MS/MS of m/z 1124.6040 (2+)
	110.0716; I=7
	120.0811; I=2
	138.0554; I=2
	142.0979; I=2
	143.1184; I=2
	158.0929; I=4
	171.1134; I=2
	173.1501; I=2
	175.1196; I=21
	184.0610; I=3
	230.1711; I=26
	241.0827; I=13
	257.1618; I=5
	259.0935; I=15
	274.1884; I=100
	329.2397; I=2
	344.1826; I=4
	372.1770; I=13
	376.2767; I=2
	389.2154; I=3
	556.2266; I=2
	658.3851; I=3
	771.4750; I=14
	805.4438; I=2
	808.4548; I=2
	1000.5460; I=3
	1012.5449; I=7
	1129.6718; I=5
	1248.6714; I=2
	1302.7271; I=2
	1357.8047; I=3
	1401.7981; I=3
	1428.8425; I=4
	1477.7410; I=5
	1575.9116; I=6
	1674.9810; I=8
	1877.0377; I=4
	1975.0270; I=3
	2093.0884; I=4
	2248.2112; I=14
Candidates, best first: {"[TMT6plex]-TGISDVFAK[Succinyl]NDLAVVDVR": 0.40}
Precursor neutral mass: 2247.193 Da
Ion assignments:
	110.0716; I=7 [unassigned]
	120.0811; I=2 [imm. F]
	138.0554; I=2 [unassigned]
	142.0979; I=2 [unassigned]
	143.1184; I=2 [internal GI-CO]
	158.0929; I=4 [y_1-NH3+]
	171.1134; I=2 [internal GI]
	173.1501; I=2 [unassigned]
	175.1196; I=21 [y_1+]
	184.0610; I=3 [unassigned]
	230.1711; I=26 [cleaved tag]
	241.0827; I=13 [unassigned]
	257.1618; I=5 [y_2-NH3+]
	259.0935; I=15 [unassigned]
	274.1884; I=100 [y_2+]
	329.2397; I=2 [unassigned]
	344.1826; I=4 [unassigned]
	372.1770; I=13 [unassigned]
	376.2767; I=2 [unassigned]
	389.2154; I=3 [y_3+]
	556.2266; I=2 [unassigned]
	658.3851; I=3 [y_6+]
	771.4750; I=14 [y_7+]
	805.4438; I=2 [unassigned]
	808.4548; I=2 [unassigned]
	1000.5460; I=3 [y_9+]
	1012.5449; I=7 [unassigned]
	1129.6718; I=5 [unassigned]
	1248.6714; I=2 [b_9+]
	1302.7271; I=2 [unassigned]
	1357.8047; I=3 [unassigned]
	1401.7981; I=3 [unassigned]
	1428.8425; I=4 [unassigned]
	1477.7410; I=5 [b_11+]
	1575.9116; I=6 [unassigned]
	1674.9810; I=8 [unassigned]
	1877.0377; I=4 [unassigned]
	1975.0270; I=3 [b_16+]
	2093.0884; I=4 [unassigned]
	2248.2112; I=14 [precursor+]

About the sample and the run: Biological source: Homo sapiens. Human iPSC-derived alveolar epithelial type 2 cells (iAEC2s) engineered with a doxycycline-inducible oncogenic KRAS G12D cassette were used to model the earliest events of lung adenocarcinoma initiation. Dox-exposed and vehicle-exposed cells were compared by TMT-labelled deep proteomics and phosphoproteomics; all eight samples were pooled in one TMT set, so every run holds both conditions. The sample: strain: iPSC line with NKX2-1 GFP and SFTPC tdTomato reporters; material: iPSC-derived alveolar epithelial type 2 cells; genotype: doxycycline-inducible KRAS G12D in AAVS1; extract: whole proteome; tmt mix: doxycycline vs vehicle. Proteins were cut into peptides with trypsin. For these measurements the instrument was Q Exactive HF-X. Processing: isotope clusters collapsed and converted to charge 1; other peaks left as measured.